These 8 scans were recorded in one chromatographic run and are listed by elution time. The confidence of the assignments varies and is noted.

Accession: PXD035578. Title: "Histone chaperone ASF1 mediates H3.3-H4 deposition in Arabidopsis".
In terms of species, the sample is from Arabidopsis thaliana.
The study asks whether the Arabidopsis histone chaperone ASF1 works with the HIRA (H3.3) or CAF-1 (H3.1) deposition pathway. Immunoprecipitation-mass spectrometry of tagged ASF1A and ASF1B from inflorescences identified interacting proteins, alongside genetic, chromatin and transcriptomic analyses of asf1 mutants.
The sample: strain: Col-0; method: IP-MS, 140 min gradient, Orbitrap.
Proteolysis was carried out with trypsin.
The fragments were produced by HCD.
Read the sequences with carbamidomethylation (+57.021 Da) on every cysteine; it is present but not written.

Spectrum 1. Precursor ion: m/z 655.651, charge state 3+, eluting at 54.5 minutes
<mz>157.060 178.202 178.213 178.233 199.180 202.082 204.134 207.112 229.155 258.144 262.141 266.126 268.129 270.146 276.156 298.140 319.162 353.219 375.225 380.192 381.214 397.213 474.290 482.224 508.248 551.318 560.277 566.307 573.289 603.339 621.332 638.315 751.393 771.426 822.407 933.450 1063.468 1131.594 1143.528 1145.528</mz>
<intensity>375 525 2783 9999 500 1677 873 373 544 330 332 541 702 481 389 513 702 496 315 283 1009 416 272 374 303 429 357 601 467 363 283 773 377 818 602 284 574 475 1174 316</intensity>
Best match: unidentified

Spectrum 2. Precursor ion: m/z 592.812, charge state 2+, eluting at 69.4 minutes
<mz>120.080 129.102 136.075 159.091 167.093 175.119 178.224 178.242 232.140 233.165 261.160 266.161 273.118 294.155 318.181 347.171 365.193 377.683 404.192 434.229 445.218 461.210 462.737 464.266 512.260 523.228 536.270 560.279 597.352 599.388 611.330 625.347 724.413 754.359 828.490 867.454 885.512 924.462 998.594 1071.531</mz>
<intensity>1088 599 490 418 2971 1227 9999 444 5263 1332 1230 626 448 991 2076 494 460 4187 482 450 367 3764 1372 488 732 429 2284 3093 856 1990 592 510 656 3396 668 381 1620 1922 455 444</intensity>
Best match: no reliable match

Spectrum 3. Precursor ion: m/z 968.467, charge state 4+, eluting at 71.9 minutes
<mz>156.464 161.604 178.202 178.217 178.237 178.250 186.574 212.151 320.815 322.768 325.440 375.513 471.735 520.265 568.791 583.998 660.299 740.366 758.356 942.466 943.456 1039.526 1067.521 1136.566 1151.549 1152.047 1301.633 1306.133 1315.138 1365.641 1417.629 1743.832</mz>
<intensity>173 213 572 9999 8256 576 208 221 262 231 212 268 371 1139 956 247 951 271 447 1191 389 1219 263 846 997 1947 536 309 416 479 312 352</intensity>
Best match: unknown

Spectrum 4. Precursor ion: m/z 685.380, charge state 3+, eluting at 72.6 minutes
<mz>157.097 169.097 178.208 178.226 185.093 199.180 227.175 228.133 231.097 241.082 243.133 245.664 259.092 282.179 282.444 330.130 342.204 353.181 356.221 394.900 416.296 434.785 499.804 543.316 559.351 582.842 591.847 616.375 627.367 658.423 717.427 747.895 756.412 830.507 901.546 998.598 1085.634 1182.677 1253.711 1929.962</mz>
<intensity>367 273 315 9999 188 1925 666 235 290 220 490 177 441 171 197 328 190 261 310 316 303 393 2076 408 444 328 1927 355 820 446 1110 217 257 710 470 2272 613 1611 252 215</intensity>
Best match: unidentified

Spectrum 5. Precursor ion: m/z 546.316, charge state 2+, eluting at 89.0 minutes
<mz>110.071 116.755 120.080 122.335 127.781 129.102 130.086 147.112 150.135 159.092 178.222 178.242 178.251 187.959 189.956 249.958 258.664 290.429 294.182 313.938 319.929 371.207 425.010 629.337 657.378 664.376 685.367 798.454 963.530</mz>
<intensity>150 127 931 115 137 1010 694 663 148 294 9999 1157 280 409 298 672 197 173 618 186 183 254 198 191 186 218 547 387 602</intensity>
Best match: KGEIWALFK
How sure: 90%
Explained intensity: 30%
Marked peaks: {"129.102": "y1-H2O+", "120.080": "immonium F", "130.086": "y1-NH3+", "147.112": "y1+", "294.182": "y2+", "963.530": "y8+", "685.367": "b6+", "798.454": "b7+", "159.092": "immonium W", "371.207": "int. IWA", "664.376": "y5+"}

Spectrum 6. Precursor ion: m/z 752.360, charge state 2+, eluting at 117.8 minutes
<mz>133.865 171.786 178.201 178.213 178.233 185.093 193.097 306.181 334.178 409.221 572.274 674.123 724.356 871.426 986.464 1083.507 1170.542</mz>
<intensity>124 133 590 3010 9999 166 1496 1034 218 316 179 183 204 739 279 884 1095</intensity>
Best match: not identified

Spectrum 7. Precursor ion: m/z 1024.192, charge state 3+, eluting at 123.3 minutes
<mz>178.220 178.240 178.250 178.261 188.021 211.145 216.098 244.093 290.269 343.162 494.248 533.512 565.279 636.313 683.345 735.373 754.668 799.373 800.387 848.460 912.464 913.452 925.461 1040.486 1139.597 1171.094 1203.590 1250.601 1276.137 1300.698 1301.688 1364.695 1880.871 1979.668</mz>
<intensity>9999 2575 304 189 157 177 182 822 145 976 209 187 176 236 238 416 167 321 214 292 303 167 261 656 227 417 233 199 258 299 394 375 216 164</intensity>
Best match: no confident match
Some peaks fit a peptide that may have been co-isolated: NEVLPLPGVGKEDLEDPQNLLYAGVM(+15.99)SR, 3+, precursor 1023.86. Ions: b2+ 244.093, b3+ 343.162, y5+ 565.279, y6+ 636.313, y7+ 799.373, y8+ 912.464, y12+ 1364.695

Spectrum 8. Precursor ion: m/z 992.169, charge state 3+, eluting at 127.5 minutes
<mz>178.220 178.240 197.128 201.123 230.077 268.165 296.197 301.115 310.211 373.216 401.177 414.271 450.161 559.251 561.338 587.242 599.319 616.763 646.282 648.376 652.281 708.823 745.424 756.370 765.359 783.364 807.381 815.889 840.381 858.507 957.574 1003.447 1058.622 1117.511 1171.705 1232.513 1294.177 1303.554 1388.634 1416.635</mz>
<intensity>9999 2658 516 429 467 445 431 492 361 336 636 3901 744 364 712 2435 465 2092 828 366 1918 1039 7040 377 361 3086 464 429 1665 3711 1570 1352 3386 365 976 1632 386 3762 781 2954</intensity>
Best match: unknown